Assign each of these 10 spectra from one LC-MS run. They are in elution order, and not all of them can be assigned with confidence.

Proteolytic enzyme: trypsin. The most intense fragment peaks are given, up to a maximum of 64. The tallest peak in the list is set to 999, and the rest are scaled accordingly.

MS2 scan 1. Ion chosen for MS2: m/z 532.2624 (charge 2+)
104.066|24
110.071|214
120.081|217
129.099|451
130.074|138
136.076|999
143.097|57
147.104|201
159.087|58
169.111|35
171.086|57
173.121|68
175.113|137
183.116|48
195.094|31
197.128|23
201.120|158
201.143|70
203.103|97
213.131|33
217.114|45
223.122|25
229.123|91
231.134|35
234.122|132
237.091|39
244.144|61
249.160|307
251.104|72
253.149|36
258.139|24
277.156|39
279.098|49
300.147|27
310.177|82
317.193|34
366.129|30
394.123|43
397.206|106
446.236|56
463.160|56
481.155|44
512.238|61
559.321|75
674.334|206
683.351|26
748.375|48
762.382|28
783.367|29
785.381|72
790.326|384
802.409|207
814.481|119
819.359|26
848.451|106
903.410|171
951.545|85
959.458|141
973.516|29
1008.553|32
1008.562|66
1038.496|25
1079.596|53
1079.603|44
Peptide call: NFQDLEAAR (confidence 90%)
Modifications: none
Cleavages seen: 4 of 8
Peptide ends: one end was not made by the enzyme
Stretches of unproven order: N1-F2, Q3-D4, A7-R9
Ion assignments:
| m/z | ion |
|---|---|
| 317.193 | y3 |
| 446.236 | y4 |
| 559.321 | y5 |
| 802.409 | y7 |
| 785.381 | y7-NH3 |
| 234.122 | a2 |
| 120.081 | F immonium |

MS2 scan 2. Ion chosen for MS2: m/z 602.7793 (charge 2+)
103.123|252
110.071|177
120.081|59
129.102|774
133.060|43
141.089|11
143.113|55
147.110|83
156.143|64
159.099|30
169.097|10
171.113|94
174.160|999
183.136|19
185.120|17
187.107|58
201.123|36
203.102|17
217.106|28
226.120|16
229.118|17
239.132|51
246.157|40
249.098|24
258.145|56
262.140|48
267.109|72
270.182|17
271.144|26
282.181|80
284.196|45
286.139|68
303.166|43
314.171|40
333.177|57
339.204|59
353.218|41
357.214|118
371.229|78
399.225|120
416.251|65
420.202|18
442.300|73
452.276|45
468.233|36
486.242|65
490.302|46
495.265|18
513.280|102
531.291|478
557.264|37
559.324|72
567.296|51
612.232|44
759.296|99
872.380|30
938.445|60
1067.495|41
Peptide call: HETDEFIADK (confidence 90%)
Modifications: none
Cleavages seen: 6 of 9
Peptide ends: one end was not made by the enzyme
Stretches of unproven order: T3-E5, D9-K10
Ion assignments:
| m/z | ion |
|---|---|
| 262.140 | y2 |
| 333.177 | y3 |
| 938.445 | y8 |
| 1067.495 | y9 |
| 267.109 | b2 |
| 612.232 | b5 |
| 759.296 | b6 |
| 872.380 | b7 |
| 129.102 | y1-H2O |
| 249.098 | b2-H2O |
| 110.071 | H immonium |
| 120.081 | F immonium |

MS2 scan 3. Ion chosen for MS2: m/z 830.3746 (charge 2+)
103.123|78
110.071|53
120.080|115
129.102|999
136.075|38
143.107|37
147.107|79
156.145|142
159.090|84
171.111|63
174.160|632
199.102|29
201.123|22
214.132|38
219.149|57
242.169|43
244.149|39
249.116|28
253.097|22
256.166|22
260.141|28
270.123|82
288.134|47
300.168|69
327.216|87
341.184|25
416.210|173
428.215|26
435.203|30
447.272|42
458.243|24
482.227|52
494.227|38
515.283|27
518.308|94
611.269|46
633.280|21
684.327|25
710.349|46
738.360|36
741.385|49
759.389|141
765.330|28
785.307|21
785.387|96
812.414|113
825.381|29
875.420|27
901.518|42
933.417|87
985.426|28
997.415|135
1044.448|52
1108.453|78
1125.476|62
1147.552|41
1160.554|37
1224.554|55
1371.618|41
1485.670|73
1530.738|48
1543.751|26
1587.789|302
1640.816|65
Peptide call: WTFVQGDDVETM(+15.99)SK isolated at M+1 (confidence 99%)
Modifications: oxidation on M12
Cleavages seen: 8 of 13
Stretches of unproven order: W1-T2, G6-D7, T11-K14
Ion assignments:
| m/z | ion |
|---|---|
| 482.227 | y4 |
| 611.269 | y5 |
| 710.349 | y6 |
| 825.381 | y7 |
| 997.415 | y9 |
| 1125.476 | y10 |
| 1224.554 | y11 |
| 1371.618 | y12 |
| 288.134 | b2 |
| 435.203 | b3 |
| 129.102 | y1-H2O |
| 933.417 | y9-CH4SO |
| 1108.453 | y10-NH3 |
| 270.123 | b2-H2O |
| 260.141 | a2 |
| 120.080 | F immonium |
| 159.090 | W immonium |

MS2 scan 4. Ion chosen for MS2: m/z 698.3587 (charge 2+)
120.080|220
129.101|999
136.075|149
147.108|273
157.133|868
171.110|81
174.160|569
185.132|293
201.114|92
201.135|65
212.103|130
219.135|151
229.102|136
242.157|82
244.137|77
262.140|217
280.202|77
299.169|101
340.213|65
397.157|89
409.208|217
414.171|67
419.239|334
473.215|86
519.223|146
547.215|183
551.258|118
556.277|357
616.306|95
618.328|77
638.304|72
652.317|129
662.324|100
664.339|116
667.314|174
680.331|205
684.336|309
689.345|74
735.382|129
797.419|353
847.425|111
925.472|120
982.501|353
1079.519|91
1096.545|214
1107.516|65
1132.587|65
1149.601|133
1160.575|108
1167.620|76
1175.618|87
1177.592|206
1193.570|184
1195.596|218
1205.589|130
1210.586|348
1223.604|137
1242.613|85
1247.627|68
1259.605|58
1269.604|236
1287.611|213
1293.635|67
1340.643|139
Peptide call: AINNGQIQFFDK isolated at M+1 (confidence 99%)
Modifications: none
Cleavages seen: 9 of 11
Stretches of unproven order: A1-I2, D11-K12
Ion assignments:
| m/z | ion |
|---|---|
| 262.140 | y2 |
| 409.208 | y3 |
| 556.277 | y4 |
| 684.336 | y5 |
| 797.419 | y6 |
| 925.472 | y7 |
| 982.501 | y8 |
| 1096.545 | y9 |
| 1210.586 | y10 |
| 299.169 | b3 |
| 129.101 | y1-H2O |
| 667.314 | y5-NH3 |
| 1079.519 | y9-NH3 |
| 1193.570 | y10-NH3 |
| 157.133 | a2 |
| 689.345 | prec-NH3^2 |
| 414.171 | int. NNGQ |
| 120.080 | F immonium |

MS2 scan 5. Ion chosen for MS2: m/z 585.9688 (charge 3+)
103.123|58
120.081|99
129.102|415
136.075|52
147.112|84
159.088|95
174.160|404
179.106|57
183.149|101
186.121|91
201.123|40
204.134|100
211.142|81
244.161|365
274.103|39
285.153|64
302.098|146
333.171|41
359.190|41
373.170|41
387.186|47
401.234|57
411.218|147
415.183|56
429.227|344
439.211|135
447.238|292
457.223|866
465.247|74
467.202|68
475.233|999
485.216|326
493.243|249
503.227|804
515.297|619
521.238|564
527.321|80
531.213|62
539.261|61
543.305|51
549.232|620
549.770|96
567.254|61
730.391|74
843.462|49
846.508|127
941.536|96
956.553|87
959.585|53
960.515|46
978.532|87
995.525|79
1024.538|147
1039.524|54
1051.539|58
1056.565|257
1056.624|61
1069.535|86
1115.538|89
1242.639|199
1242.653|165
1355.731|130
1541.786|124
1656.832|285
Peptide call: VN(+0.98)GELWDLERPLEGK (confidence 90%)
Modifications: deamidation on N2
Cleavages seen: 10 of 14
Stretches of unproven order: G3-E4, L8-R10, P11-L12
Ion assignments:
| m/z | ion |
|---|---|
| 147.112 | y1 |
| 204.134 | y2 |
| 333.171 | y3 |
| 543.305 | y5 |
| 941.536 | y8 |
| 1056.565 | y9 |
| 1242.653 | y10 |
| 1355.731 | y11 |
| 1541.786 | y13 |
| 1656.832 | y14 |
| 129.102 | y1-H2O |
| 186.121 | y2-H2O |
| 429.227 | y4-NH3 |
| 1039.524 | y9-NH3 |

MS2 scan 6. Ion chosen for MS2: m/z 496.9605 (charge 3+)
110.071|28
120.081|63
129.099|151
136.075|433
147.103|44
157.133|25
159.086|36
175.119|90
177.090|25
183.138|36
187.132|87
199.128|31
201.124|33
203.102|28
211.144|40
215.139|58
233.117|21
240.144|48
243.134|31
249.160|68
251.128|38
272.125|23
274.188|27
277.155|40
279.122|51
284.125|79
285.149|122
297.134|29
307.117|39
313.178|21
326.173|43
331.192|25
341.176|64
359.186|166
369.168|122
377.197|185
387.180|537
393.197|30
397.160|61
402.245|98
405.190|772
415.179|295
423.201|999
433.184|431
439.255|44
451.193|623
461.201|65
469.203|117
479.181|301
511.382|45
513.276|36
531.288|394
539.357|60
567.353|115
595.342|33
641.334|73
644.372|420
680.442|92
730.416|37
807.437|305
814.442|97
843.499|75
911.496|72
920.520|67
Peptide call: LKDPLLYLEQVR isolated at M+2 (confidence 99%)
Modifications: none
Cleavages seen: 7 of 11
Stretches of unproven order: L1-L5
Ion assignments:
| m/z | ion |
|---|---|
| 175.119 | y1 |
| 274.188 | y2 |
| 402.245 | y3 |
| 531.288 | y4 |
| 644.372 | y5 |
| 807.437 | y6 |
| 920.520 | y7 |
| 567.353 | b5 |
| 680.442 | b6 |
| 843.499 | b7 |
| 513.276 | y4-H2O |
| 539.357 | a5 |
| 326.173 | int. DPL |
| 439.255 | int. DPLL |
| 136.075 | Y immonium |

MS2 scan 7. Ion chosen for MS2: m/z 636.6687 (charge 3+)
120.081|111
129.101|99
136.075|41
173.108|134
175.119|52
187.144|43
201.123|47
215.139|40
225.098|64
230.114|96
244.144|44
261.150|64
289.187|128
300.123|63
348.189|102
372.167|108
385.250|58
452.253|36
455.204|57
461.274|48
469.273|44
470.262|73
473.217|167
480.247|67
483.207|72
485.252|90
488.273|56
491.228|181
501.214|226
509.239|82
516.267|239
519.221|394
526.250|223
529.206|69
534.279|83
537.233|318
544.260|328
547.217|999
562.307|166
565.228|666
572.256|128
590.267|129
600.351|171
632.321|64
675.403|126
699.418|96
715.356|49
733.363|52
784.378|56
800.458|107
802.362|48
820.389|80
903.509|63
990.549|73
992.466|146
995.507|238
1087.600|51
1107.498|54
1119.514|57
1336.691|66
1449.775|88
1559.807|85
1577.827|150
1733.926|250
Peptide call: SHFLFTSPSDLITISGGK isolated at M+1 (confidence 90%)
Modifications: none
Cleavages seen: 12 of 17
Stretches of unproven order: S1-H2, I12-T13, S15-K18
Ion assignments:
| m/z | ion |
|---|---|
| 348.189 | y4 |
| 461.274 | y5 |
| 675.403 | y7 |
| 903.509 | y9 |
| 452.253 | y9^2 |
| 990.549 | y10 |
| 1087.600 | y11 |
| 225.098 | b2 |
| 372.167 | b3 |
| 485.252 | b4 |
| 632.321 | b5 |
| 733.363 | b6 |
| 820.389 | b7 |
| 1119.514 | b10 |
| 1559.807 | b14 |
| 129.101 | y1-H2O |
| 715.356 | b6-H2O |
| 120.081 | F immonium |

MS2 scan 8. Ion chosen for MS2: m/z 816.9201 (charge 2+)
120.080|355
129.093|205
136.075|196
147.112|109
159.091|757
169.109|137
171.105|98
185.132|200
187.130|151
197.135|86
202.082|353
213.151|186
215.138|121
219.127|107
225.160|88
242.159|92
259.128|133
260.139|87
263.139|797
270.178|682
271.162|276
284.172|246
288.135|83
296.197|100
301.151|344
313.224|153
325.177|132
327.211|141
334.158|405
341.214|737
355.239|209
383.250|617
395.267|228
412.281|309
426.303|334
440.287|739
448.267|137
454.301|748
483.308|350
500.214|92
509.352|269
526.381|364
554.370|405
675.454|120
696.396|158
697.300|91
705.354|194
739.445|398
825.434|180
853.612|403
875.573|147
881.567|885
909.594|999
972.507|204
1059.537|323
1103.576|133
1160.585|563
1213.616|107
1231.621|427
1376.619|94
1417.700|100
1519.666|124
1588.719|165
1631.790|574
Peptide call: LTWATSFETFLSTK isolated at M+1 (confidence 99%)
Modifications: none
Cleavages seen: 8 of 13
Stretches of unproven order: L1-T2, T9-T13
Ion assignments:
| m/z | ion |
|---|---|
| 147.112 | y1 |
| 696.396 | y6 |
| 825.434 | y7 |
| 972.507 | y8 |
| 1059.537 | y9 |
| 1160.585 | y10 |
| 1231.621 | y11 |
| 1417.700 | y12 |
| 215.138 | b2 |
| 1213.616 | y11-H2O |
| 120.080 | F immonium |
| 159.091 | W immonium |

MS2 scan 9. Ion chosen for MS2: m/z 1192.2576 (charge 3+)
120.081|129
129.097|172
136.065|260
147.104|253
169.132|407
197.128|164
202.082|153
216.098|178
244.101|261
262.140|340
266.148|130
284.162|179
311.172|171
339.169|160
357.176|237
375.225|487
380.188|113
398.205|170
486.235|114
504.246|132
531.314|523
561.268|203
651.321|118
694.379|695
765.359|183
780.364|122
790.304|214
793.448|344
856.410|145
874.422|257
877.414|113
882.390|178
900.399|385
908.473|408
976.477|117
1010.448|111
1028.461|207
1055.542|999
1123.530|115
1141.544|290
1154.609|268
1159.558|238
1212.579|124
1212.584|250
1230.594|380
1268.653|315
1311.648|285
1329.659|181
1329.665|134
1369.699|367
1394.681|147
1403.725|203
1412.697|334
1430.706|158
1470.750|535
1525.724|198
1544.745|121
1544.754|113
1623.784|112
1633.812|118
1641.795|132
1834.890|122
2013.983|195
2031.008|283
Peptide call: ENLFFNH(+15.99)QLAVTNPVSNYTTNVFDVYGVIDK (confidence 75%)
Ion assignments:
| m/z | ion |
|---|---|
| 262.140 | y2 |
| 375.225 | y3 |
| 531.314 | y5 |
| 694.379 | y6 |
| 793.448 | y7 |
| 908.473 | y8 |
| 1055.542 | y9 |
| 1154.609 | y10 |
| 1268.653 | y11 |
| 1369.699 | y12 |
| 1470.750 | y13 |
| 1633.812 | y14 |
| 1834.890 | y16 |
| 2031.008 | y18 |
| 357.176 | b3 |
| 504.246 | b4 |
| 765.359 | b6 |
| 1159.558 | b9 |
| 1230.594 | b10 |
| 1329.659 | b11 |
| 1430.706 | b12 |
| 1544.745 | b13 |
| 1641.795 | b14 |
| 2013.983 | y18-NH3 |
| 339.169 | b3-H2O |
| 486.235 | b4-H2O |
| 900.399 | b7-H2O |
| 1028.461 | b8-H2O |
| 1141.544 | b9-H2O |
| 1212.579 | b10-H2O |
| 1311.648 | b11-H2O |
| 1412.697 | b12-H2O |
| 1623.784 | b14-H2O |
| 216.098 | a2 |
| 169.132 | int. PV-CO |
| 197.128 | int. PV |
| 202.082 | int. SN |
| 266.148 | int. PVS-H2O |
| 284.162 | int. PVS |
| 311.172 | int. NPV |
| 398.205 | int. NPVS |
| 561.268 | int. PVSNY |
| 120.081 | F immonium |

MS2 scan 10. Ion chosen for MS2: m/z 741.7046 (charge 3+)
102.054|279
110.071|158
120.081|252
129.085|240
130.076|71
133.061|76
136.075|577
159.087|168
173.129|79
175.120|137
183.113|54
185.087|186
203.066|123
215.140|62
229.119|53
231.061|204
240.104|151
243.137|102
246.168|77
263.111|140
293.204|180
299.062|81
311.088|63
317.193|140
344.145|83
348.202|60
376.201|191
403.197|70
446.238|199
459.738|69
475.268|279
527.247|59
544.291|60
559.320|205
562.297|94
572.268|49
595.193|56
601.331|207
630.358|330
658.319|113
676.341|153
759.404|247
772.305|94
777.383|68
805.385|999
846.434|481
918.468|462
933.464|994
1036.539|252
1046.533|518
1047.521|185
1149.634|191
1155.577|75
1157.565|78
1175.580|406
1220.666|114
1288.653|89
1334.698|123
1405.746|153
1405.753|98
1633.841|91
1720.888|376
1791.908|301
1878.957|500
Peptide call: DDLSASDLANAINEIRDYVK isolated at M+1 (confidence 99%)
Modifications: none
Cleavages seen: 10 of 19
Stretches of unproven order: D7-L8, N13-K20
Ion assignments:
| m/z | ion |
|---|---|
| 1036.539 | y8 |
| 1149.634 | y9 |
| 1220.666 | y10 |
| 1334.698 | y11 |
| 1405.746 | y12 |
| 1633.841 | y14 |
| 1720.888 | y15 |
| 1791.908 | y16 |
| 1878.957 | y17 |
| 231.061 | b2 |
| 344.145 | b3 |
| 203.066 | a2 |
| 102.054 | E immonium |
| 136.075 | Y immonium |